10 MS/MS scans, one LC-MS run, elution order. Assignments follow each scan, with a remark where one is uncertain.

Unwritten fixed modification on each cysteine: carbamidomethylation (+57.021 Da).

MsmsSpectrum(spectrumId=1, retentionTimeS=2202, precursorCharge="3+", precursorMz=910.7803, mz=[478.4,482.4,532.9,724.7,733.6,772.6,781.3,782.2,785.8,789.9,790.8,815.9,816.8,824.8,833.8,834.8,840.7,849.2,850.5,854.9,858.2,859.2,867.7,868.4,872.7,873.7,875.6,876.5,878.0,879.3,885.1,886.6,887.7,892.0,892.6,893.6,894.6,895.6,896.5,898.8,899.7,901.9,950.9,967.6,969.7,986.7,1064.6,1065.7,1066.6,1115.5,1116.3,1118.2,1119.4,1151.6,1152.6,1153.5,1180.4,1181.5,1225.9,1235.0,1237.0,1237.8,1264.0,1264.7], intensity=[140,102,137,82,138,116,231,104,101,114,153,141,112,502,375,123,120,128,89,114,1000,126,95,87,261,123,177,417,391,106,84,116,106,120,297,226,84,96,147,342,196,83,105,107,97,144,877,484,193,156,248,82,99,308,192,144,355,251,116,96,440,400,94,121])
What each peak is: y4 478.4, y8 896.5, y9 +A 967.6, y10 +P 1064.6, y11 +S 1151.6, y12 +L 1264.7, y17^2 872.7, y18^2 +R 950.9, y21^2 +TTQ[Deamidated] 1116.3, y22^2 +E 1180.4, y23^2 +L 1237.0, b14^2 790.8, b15^2 +S 833.8, b4-H2O 482.4, b8-H2O 969.7, y11 M+1 1152.6
First choice: EKLETTQ[Deamidated]RPGPEVLSPASSEDSESR
Conf.: 0.20
Next best: EKLETTQRPGPEVLSPASSEDSESR isolated at M+1 (0.05); something unlisted (0.75)

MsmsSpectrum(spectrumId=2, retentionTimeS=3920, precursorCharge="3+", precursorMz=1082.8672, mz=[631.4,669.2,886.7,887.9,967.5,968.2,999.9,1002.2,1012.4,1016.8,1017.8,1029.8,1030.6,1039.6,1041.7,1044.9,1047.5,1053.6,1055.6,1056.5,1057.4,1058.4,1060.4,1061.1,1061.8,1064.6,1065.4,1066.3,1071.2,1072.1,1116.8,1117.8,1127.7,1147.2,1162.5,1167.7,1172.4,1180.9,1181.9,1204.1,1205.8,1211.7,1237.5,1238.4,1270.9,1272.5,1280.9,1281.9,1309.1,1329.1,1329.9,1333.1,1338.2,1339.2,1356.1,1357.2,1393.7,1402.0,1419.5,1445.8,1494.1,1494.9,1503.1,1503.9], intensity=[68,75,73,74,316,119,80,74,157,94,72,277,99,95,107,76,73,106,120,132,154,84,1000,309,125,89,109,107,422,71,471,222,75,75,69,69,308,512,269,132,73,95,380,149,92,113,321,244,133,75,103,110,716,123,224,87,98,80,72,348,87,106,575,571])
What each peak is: y5 631.4, y8 +EHD 1012.4, y10 +QA 1211.7, y16^2 967.5, y17^2 +V 1016.8, y18^2 +S 1060.4, y19^2 +I 1116.8, y20^2 +Q 1180.9, y21^2 +L 1237.5, y22^2 +S 1280.9, y23^2 +N 1338.2, y25^2 +SQ 1445.8, y26^2 +D 1503.1, b10 1127.7, b23^2 1309.1, y23-H2O^2 1329.1, b6-NH3 669.2
First choice: LQDSQNSLQISVSEYQ[Deamidated]TLQAEHDTLLER
Conf.: 0.65
Next best: LQDSQNSLQISVSEYQTLQ[Deamidated]AEHDTLLER (0.25)
These differ only in where the modification sits.

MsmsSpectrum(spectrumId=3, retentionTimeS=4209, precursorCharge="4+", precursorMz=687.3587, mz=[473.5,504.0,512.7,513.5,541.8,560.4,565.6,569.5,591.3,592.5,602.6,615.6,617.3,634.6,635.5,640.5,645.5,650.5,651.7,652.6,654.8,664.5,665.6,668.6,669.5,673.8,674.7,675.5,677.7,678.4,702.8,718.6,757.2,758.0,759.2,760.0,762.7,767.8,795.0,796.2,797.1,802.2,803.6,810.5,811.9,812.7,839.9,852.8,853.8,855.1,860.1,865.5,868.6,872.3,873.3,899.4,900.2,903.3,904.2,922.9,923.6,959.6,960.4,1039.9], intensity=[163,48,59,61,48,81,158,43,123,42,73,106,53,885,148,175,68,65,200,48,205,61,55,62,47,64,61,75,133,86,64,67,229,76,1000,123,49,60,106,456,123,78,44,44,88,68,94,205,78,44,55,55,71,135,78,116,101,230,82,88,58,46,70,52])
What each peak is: y14^2 796.2, y15^2 +L 852.8, y16^2 +T 903.3, y17^2 +I 959.6
First choice: QTLEPVCITLGDQHTLWALDIHGK isolated at M+1
Conf.: 0.90
Next best: QTLEPVCITLGDQ[Deamidated]HTLWALDIHGK (0.05)
The extra dalton could be deamidation or an isotope peak.
Elemental formula: C122H193N33O37S
Calculated mass: 2744.3956 Da

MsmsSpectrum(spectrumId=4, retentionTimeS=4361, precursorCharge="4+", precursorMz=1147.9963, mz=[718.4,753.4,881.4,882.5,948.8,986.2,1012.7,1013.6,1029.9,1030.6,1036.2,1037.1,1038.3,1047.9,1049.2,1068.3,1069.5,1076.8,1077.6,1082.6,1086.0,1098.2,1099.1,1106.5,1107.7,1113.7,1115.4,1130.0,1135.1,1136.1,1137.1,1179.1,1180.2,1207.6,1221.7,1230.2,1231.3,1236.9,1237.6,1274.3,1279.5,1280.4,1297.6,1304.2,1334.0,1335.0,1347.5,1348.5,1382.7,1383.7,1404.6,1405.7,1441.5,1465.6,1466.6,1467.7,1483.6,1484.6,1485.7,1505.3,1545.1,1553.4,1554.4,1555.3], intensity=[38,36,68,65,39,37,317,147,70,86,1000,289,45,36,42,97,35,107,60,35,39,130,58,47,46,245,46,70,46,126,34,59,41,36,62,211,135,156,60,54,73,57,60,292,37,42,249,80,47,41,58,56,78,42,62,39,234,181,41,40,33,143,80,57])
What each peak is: y17^2 1012.7, y18^2 +Q 1076.8, y20^2 +CF 1230.2, y22^2 +SF 1347.5, y23^2 +A 1382.7, y26^2 +PED 1553.4, y26^3 1036.2, y27^3 +W 1098.2, y28^3 +N 1136.1, y31^3 +SSQ 1236.9, b6 753.4, b7 +Q 881.4, b11 1297.6, b12 +W 1483.6, b12-H2O 1465.6, b12-NH3 1466.6, b12-NH3 M+1 1467.7, b12 M+1 1484.6
First choice: VDYPDYQSSQNWPEDASFCFQPQQVLDTDQAEPFNEHR isolated at M+1
Conf.: 0.45
Next best: VDYPDYQSSQNWPEDASFCFQPQQVLDTDQAEPFN[Deamidated]EHR (0.15); VDYPDYQSSQNWPEDASFCFQPQQVLDTDQ[Deamidated]AEPFNEHR (0.05); VDYPDYQSSQNWPEDASFCFQPQ[Deamidated]QVLDTDQAEPFNEHR (0.05); something unlisted (0.30)

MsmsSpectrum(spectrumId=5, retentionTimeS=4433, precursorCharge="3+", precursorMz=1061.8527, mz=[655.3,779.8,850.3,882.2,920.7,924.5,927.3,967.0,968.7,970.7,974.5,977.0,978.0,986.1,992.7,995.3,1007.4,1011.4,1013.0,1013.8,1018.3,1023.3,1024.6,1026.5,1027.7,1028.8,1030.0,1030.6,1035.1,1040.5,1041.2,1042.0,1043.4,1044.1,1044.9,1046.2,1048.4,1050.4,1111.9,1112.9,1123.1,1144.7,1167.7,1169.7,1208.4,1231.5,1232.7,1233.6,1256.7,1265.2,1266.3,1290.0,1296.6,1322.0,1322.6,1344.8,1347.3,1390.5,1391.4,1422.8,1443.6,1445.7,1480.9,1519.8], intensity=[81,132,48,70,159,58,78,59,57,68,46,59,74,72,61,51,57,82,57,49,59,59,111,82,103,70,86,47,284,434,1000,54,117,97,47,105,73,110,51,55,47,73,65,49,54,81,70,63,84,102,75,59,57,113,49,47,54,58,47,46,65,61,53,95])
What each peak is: none
First choice: unknown

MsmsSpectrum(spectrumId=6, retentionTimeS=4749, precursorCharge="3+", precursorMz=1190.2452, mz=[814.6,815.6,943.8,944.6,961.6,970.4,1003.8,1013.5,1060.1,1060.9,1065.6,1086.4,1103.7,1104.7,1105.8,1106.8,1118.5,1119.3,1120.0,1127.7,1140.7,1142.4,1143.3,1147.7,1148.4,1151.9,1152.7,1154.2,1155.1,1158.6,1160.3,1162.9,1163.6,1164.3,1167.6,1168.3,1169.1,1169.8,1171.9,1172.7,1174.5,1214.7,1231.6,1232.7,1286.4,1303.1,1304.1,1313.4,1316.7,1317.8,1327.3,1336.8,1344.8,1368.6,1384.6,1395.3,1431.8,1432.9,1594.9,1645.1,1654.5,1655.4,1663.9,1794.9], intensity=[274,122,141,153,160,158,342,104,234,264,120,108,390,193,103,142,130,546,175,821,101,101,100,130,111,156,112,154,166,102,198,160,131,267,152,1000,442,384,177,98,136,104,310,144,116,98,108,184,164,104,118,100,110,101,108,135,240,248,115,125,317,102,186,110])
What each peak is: y8 814.6, y10 +CE 1103.7, y11 +Q 1231.6, y12 +L 1344.8, y13 +S 1431.8, y21^2 1174.5, b8 961.6, b11 +EMD 1336.8, b13 +EE 1594.9, b15 +SL 1794.9, b20^2 1169.1, b22^2 +QC 1313.4, y11-NH3 1214.7, b17-H2O^2 1003.8, b20-H2O^2 1160.3, y23^2 or b22-H2O^2 1304.1, y8 M+1 815.6, y10 M+1 1104.7, y11 M+1 1232.7, y13 M+1 1432.9
First choice: QYLSNLELEMDEESLQTLSLQCEPATSTLPK isolated at M+1
Conf.: 0.90
Next best: none in contention
Elemental formula: C152H247N37O57S2
Calculated mass: 3566.7008 Da

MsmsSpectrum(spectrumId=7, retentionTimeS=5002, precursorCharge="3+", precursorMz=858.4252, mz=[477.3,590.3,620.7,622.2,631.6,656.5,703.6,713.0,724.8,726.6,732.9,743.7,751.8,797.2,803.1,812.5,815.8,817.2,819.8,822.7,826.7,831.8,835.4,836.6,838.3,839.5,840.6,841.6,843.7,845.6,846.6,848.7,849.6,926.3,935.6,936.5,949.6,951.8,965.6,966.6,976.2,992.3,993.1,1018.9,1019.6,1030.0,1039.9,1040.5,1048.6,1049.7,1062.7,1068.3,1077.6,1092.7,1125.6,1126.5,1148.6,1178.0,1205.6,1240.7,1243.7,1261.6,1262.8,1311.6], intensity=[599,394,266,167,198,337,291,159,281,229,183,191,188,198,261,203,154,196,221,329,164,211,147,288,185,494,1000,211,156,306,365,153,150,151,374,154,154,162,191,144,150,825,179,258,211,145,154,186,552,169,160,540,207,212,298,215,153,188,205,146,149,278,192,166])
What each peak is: y4 477.3, y5 +I 590.3, y8 +DFI 965.6, y9 +C 1125.6, y10 +W 1311.6, y10^2 656.5, y11^2 +L 713.0, y13^2 +QA 812.5, b9 949.6, b11 +QA 1148.6, b12 +L 1261.6, b12^2 631.6, b16^2 935.6, b17^2 +I 992.3, b18^2 +I 1048.6, b12-H2O 1243.7, b10 or y18^2 1077.6, y8 M+1 966.6, y9 M+1 1126.5, b12 M+1 1262.8
First choice: AFTVDSTVQQALWCDFIISQDK isolated at M+1
Conf.: 0.99
Next best: none in contention
Elemental formula: C115H174N28O37S
Calculated mass: 2571.2315 Da

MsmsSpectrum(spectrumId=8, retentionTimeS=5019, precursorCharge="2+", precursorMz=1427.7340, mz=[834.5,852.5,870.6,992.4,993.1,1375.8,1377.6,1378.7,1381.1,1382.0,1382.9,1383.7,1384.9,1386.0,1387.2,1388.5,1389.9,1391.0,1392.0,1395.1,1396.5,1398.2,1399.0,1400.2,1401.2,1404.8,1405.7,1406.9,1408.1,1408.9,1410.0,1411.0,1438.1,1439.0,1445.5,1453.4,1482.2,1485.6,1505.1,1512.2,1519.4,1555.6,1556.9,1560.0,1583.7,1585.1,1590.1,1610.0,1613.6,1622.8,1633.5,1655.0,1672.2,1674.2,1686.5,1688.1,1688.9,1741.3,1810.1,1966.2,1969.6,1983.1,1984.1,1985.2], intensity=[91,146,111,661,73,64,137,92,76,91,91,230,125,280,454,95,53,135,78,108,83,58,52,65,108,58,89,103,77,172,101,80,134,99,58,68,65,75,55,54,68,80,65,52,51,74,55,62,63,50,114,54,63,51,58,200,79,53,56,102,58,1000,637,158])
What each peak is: none
First choice: unknown

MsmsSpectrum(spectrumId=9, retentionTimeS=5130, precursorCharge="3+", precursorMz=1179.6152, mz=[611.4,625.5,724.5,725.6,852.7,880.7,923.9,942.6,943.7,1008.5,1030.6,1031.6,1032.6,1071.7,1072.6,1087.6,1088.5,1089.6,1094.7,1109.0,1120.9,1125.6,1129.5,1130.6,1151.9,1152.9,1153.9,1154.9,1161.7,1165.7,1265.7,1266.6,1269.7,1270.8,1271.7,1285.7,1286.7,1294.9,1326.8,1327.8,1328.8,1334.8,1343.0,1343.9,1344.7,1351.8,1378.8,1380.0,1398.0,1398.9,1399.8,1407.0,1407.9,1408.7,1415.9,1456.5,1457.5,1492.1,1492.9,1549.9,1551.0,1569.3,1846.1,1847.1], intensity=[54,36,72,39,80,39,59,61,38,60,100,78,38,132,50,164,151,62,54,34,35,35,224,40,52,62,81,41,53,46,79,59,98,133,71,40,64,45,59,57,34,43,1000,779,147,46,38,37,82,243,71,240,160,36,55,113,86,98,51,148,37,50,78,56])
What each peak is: y25^2 1343.0, y26^2 +Q 1407.0, y27^2 +V 1456.5, y28^2 +A 1492.1, y29^2 +D 1549.9, y30^3 +I 1071.7, b6 625.5, b7 +V 724.5, b8 +Q 852.7, b21^2 1129.5, b29^2 1569.3, y11-NH3 1125.6, y26-H2O^2 1398.0, b7 M+1 725.6
First choice: VIIIDAVQPGNILDSFTVCN[Deamidated]SHVLCIASVPGAR
Conf.: 0.65
Next best: something unlisted (0.35)

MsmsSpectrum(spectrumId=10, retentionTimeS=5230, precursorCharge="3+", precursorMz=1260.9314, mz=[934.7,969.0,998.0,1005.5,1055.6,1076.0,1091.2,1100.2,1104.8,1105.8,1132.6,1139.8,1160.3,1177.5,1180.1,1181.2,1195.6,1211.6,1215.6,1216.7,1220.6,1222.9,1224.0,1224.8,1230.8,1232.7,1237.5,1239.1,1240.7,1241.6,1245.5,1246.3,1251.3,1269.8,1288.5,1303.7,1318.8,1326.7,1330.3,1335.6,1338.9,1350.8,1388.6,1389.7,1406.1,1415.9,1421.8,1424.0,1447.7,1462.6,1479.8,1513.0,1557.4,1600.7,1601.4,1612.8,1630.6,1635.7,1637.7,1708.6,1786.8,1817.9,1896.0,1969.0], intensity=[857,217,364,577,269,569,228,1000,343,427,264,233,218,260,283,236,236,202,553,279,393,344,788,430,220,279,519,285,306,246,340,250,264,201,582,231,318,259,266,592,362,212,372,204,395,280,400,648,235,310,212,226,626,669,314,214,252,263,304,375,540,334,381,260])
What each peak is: y9 1005.5, y10 +V 1104.8, y12 +M[Oxidation]V 1350.8, y13 +A 1421.8, y18^2 998.0, y19^2 +R 1076.0, y20^2 +L 1132.6, y23^2 +DYQ 1335.6, y24^2 +C 1415.9, y26^2 +PW 1557.4, y27^2 +S 1600.7, y30^2 +GAS 1708.6, y32^3 +SY 1222.9, b14 1630.6, b15 +R 1786.8, b24^2 1388.6, b25^2 +A 1424.0, b32^2 1817.9, y23-H2O^2 1326.7, b23-H2O^2 1330.3
First choice: DSYGASSPWCDYQLRPN[Deamidated]FTIAM[Oxidation]VVAPELFTAEK
Conf.: 0.85
Next best: something unlisted (0.15)
Elemental formula: C170H250N40O54S2
Calculated mass: 3779.7488 Da
Mass error: +6.2 ppm

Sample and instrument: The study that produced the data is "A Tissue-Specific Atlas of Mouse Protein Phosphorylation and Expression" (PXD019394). The specimen is from Mus musculus. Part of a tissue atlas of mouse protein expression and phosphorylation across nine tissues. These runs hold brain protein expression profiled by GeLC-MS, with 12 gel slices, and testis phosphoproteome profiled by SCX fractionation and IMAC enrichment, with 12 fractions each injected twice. Sample conditions: run type: fraction series; material: brain; extract: whole proteome, in-gel tryptic digest; fraction: 3. Protease used: trypsin. These are CID spectra acquired on LTQ Orbitrap. MS2 resolution: low (0.5 m/z tolerance).